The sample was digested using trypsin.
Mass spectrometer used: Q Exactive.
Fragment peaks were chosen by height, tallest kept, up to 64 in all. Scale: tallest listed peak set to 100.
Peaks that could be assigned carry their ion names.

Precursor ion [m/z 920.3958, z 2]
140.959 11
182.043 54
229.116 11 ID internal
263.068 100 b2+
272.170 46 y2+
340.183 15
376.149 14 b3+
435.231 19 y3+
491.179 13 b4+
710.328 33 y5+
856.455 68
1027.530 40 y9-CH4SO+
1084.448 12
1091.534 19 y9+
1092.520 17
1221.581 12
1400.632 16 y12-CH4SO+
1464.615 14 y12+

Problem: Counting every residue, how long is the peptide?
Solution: Residue count: 15.

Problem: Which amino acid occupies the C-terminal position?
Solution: Arginine, i.e. R.

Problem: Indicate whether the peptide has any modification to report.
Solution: Yes (oxidation on M2 and oxidation on M11).

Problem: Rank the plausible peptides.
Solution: DM(+15.99)IDEEGNPIM(+15.99)QYPR (99%)

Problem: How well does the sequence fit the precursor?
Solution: The computed m/z is 920.3980; the error is therefore -2.4 ppm.

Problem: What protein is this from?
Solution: Phospholipid-transporting ATPase DNF1 (DNF1, P32660), residues 179 to 193.